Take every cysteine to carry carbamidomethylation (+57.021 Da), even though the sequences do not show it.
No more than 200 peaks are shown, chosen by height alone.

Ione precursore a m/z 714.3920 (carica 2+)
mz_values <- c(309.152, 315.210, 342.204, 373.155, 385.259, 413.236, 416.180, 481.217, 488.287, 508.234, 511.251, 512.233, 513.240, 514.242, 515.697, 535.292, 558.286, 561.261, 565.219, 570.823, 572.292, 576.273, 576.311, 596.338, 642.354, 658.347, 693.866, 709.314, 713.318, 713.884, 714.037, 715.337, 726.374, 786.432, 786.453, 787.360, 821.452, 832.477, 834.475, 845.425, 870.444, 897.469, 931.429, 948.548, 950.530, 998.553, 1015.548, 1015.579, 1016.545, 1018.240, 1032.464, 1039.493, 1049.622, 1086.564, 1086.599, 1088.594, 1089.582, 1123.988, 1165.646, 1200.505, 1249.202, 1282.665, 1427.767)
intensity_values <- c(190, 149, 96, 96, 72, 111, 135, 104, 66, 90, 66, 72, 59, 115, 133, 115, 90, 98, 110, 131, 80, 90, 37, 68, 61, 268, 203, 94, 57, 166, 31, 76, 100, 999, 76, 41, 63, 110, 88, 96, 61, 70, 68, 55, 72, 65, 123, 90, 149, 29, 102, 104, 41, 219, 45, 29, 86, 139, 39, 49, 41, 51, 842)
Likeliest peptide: IDLATQPIGQ[Deamidated]DKK (less likely)
Measured neutral mass: 1426.769 Da
What each peak is: [(786.43, "y_7+"), (1015.55, "y_9+ +TQ"), (1086.56, "y_10+ +A"), (342.20, "b_3+ +IDL"), (413.24, "b_4+ +A"), (642.35, "b_6+ +TQ"), (558.29, "y_5-H2O+"), (897.47, "y_8-NH3+"), (834.48, "b_8-H2O+"), (1427.77, "precursor+"), (512.23, "int PIGQ[Deamidated]D"), (1016.55, "y_9+ 13C")]

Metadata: The sample comes from Caulobacter vibrioides NA1000. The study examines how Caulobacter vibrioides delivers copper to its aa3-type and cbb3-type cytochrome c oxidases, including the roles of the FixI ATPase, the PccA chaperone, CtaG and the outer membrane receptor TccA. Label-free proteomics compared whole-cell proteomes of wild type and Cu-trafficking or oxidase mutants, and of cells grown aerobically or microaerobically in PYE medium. Sample details: strain: NA1000; material: whole cells. Protein digestion was performed with trypsin. Instrument for these spectra: timsTOF Pro.